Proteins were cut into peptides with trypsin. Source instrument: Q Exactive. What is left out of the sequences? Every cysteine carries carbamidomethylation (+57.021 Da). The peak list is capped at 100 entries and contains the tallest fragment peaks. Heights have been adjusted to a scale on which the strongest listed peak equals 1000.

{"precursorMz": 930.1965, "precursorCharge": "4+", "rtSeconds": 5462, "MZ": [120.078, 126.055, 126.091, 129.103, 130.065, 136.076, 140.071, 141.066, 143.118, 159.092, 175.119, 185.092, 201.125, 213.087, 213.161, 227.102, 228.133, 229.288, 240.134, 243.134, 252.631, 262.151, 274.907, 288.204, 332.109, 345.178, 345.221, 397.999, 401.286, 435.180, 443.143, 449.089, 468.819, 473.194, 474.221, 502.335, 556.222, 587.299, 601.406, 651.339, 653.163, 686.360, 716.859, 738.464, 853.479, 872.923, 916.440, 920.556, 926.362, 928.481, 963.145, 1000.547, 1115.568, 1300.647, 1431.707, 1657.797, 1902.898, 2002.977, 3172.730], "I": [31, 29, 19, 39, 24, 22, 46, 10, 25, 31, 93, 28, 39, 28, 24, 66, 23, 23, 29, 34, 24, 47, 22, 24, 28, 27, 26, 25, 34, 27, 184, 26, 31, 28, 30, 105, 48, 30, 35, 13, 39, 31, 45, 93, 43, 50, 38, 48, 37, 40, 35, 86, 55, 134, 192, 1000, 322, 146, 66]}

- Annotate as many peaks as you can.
  y(1): 175.12
y(2): 288.20
y(3): 401.29
y(4): 502.34
y(5): 601.41
y(6): 738.46
y(7): 853.48
y(8): 1000.55
y(9): 1115.57
y(11): 1300.65
y(12): 1431.71
y(14): 1657.80
y(15)^2: 872.92
y(16)^2: 916.44
y(17): 1902.90
y(25)^3: 963.15
b(2)-H2O: 213.09
b(4)-H2O: 443.14
b(5)-H2O: 556.22
internal SP: 185.09
internal IS: 201.13
internal LV: 213.16
internal PE: 227.10
internal LE: 243.13
internal TDD: 332.11
internal SEK: 345.18
internal SEKE: 474.22
immonium F: 120.08
immonium W: 159.09

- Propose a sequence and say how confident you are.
  ETDDLEQWISEKELVASSPEMGQDFDHVTLLR - 99%

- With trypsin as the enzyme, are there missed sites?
  The peptide has 1, after K12.

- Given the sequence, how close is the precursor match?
  Calculated m/z: 930.1952; error: +1.4 ppm.

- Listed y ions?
  y1, y2, y3, y4, y5, y6, y7, y8, y9, y11, y12, y14, y15, y16, y17 and y25.

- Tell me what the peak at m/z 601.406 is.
  mz=601.406; ion=y(5); description=the last 5 residues (VTLLR), charge 1+